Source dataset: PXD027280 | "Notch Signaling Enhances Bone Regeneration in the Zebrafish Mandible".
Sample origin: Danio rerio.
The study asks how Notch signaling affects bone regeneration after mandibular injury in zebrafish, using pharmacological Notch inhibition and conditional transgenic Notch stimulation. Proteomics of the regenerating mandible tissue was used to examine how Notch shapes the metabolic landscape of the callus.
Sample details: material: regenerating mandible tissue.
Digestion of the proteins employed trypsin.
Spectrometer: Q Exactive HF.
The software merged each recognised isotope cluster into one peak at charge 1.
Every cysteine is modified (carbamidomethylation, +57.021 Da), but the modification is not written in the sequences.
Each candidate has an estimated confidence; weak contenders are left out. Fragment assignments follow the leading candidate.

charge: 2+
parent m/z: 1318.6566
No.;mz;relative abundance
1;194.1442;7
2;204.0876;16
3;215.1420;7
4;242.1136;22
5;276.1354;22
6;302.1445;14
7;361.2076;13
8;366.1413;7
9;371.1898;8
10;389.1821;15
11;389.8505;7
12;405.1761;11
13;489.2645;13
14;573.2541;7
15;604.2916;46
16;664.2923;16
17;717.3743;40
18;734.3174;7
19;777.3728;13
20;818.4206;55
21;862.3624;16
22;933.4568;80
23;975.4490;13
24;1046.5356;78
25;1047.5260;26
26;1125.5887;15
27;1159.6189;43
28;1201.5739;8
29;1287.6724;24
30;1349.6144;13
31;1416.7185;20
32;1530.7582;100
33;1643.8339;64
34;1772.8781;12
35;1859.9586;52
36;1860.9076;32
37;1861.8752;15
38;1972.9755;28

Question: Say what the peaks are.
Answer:
361.21,y3
489.26,y4
604.29,y5
717.37,y6
818.42,y7
933.46,y8
1046.54,y9
1159.62,y10
1287.67,y11
1416.72,y12
1530.76,y13
1643.83,y14
1772.88,y15
1972.98,y17
664.29,b6
777.37,b7
1349.61,b12
242.11,b3-H2O
389.18,b4-H2O
975.45,b9-H2O
276.14,int(FQ)
371.19,int(QEL)
405.18,int(FQE)

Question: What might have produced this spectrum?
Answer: ASTFQELSELNEQILDTLDQDVK, 0.99